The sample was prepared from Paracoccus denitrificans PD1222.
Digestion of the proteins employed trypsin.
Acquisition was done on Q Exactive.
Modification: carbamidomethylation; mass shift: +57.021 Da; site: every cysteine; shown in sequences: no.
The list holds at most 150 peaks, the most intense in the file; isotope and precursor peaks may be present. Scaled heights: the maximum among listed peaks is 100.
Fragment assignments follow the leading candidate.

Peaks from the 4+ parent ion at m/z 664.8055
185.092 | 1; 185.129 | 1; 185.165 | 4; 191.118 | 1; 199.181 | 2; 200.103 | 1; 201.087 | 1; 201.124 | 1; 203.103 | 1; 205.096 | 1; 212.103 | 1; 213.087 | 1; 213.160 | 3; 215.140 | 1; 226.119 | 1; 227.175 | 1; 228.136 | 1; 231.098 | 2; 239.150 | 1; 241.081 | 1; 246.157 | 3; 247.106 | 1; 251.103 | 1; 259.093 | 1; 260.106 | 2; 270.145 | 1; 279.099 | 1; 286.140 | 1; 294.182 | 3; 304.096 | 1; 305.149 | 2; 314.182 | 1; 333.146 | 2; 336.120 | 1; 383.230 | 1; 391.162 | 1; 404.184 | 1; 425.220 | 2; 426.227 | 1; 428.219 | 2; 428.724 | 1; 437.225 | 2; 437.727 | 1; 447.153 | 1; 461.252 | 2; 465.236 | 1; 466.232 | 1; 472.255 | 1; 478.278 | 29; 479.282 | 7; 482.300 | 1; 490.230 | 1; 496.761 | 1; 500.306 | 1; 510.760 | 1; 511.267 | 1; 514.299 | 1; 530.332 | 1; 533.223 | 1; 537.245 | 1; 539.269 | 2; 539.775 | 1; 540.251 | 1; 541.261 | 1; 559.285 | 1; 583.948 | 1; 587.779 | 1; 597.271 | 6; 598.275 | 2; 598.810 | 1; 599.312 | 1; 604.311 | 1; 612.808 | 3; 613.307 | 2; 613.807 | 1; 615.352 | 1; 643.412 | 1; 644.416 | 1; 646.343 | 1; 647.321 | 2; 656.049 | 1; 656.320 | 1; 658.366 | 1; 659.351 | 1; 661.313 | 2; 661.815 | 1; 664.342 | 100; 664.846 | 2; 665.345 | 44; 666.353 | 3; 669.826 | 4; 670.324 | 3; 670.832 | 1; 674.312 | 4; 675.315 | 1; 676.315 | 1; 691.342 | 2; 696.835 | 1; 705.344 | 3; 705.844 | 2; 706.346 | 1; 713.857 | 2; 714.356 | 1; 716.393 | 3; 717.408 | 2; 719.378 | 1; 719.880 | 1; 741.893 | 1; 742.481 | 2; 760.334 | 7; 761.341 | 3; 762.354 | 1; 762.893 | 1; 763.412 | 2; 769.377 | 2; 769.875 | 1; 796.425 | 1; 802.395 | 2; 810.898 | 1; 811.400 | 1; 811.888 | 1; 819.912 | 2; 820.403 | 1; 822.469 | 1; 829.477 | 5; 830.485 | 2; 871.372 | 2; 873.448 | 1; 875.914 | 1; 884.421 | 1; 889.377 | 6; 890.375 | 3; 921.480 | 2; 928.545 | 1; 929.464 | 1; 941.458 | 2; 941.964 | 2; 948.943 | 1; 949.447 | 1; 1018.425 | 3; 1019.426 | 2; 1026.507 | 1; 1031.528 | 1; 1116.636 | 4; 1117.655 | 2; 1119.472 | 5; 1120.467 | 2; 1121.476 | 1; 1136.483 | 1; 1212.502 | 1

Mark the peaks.
294.18: y2, 425.22: y3, 540.25: y4, 597.27: y5, 760.33: y6, 889.38: y7, 1018.43: y8, 1119.47: y9, 1136.48: y20++, 472.26: b4, 559.29: b5, 674.31: b6, 802.40: b7, 873.45: b8, 437.23: b8++, 510.76: b9++, 539.27: b10++, 612.81: b11++, 669.83: b12++, 705.34: b13++, 769.38: b14++, 884.42: b16++, 948.94: b17++, 871.37: y7-H2O, 239.15: b2-NH3, 428.22: b8-H2O++, 661.31: b12-NH3++, 696.84: b13-NH3++, 810.90: b15-H2O++, 875.91: b16-NH3++, 304.10: internal-GDM, 336.12: internal-YGD, 426.23: y3 13C, 428.72: b8-H2O++ 13C, 437.73: b8++ 13C, 539.78: b10++ 13C, 598.28: y5 13C, 613.31: b11++ 13C, 613.81: b11++ 13C2, 661.82: b12-NH3++ 13C, 670.32: b12++ 13C, 670.83: b12++ 13C2, 675.32: b6 13C, 676.32: b6 13C2, 705.84: b13++ 13C, 706.35: b13++ 13C2, 761.34: y6 13C, 769.88: b14++ 13C, 811.40: b15-H2O++ 13C, 890.38: y7 13C, 949.45: b17++ 13C, 1019.43: y8 13C, 1120.47: y9 13C, 1121.48: y9 13C2

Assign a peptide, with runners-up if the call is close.
VRESSDKAFGFNAQTEEYGDMFK [0.99]
Likely co-fragmented peptide: IVSTVLTTPELR, charge 2, m/z 664.89; its peaks: 213.16: b2, 500.31: b5, 514.30: y4, 615.35: y5, 716.39: y6, 829.48: y7, 928.55: y8, 1116.64: y10